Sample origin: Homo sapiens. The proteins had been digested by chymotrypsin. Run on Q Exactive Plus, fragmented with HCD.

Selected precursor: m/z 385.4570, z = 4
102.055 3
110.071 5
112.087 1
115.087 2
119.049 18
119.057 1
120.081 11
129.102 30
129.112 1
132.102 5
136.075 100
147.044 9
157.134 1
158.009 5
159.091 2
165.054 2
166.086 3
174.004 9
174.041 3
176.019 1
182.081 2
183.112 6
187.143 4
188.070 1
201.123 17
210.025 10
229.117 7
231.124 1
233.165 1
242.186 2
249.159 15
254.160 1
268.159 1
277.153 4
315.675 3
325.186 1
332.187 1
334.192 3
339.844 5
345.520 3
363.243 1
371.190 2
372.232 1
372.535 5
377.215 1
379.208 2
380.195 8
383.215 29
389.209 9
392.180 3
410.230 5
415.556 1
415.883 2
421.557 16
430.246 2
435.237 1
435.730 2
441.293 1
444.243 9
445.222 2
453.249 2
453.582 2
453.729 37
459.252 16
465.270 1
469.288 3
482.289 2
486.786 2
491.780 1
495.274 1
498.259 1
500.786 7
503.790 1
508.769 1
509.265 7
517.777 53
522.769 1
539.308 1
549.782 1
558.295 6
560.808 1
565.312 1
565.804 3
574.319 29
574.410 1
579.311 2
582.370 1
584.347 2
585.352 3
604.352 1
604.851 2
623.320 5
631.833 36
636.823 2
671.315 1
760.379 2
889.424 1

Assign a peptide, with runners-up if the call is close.
YLDLKENQRGRF
How sure: 99%

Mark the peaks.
{"102.055": "imm. E", "112.087": "imm. R-NH3", "120.081": "imm. F", "129.112": "imm. R", "136.075": "imm. Y", "166.086": "y1", "201.123": "internal-LD-CO", "229.117": "internal-LD", "242.186": "internal-LK", "249.159": "a2", "268.159": "y4(2+)", "277.153": "b2", "332.187": "y5(2+)", "345.520": "y8(3+)", "379.208": "y3", "383.215": "y9(3+)", "389.209": "y6(2+)", "392.180": "b3", "421.557": "y10(3+)", "453.729": "y7(2+)", "459.252": "y11(3+)", "508.769": "y8-H2O(2+)", "509.265": "y8-NH3(2+)", "517.777": "y8(2+)", "565.312": "y9-H2O(2+)", "565.804": "y9-NH3(2+)", "574.319": "y9(2+)", "623.320": "y10-NH3(2+)", "631.833": "y10(2+)", "760.379": "y6-NH3", "889.424": "y7-NH3"}

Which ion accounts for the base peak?
m/z 136.075, ion imm. Y, the immonium ion of tyrosine.

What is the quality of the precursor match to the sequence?
Calculated m/z 385.4573 implies an error of -0.8 ppm.